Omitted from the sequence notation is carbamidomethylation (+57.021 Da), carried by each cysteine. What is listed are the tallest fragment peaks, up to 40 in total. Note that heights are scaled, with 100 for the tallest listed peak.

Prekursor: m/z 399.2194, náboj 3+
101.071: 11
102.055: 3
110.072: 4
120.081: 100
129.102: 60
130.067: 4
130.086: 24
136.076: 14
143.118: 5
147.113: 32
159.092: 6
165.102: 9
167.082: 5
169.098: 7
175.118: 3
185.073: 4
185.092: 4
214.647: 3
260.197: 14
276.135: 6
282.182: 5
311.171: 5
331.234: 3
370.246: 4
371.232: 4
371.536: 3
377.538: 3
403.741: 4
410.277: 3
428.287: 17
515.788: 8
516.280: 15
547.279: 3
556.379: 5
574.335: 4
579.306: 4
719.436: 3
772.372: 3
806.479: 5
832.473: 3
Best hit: FQNSYKPALK
Confidence: almost certain
Mods: none
Mass error: -2.8 ppm
Share of listed intensity explained: 79%
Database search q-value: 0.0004
From protein: Nucleoporin POM152 (POM152, P39685)
Location: 876-885
Species: Saccharomyces cerevisiae
Neutral mass: 1194.636 Da
Order not fixed by the main ion series: F1-Q2, S4-Y5
Peak identities: 101.071 Imm-Q | 120.081 Imm-F | 129.102 y1-H2O | 130.086 y1-NH3 | 136.076 Imm-Y | 147.113 y1 | 169.098 int PA | 214.647 y4²⁺ | 260.197 y2 | 276.135 b2 | 282.182 int PAL | 331.234 y3 | 403.741 y7²⁺ | 410.277 y4-H2O | 428.287 y4 | 515.788 y9-H2O²⁺ | 516.280 y9-NH3²⁺ | 556.379 y5 | 806.479 y7

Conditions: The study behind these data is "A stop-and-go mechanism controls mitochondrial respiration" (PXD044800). This one is from Saccharomyces cerevisiae. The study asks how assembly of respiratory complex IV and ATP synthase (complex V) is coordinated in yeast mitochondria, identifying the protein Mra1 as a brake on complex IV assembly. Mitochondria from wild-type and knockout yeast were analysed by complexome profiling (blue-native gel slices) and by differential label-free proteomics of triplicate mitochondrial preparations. Mitochondria solubilised in digitonin for blue-native PAGE slices, or in Laemmli buffer for SDS-PAGE sections; in-gel tryptic digestion; nano-LC C18 reversed phase; Orbitrap Exploris 480, positive mode, data-dependent HCD MS/MS, label-free. Sample details: material: mitochondria. The sample was digested using trypsin. Spectra from Orbitrap Exploris 480.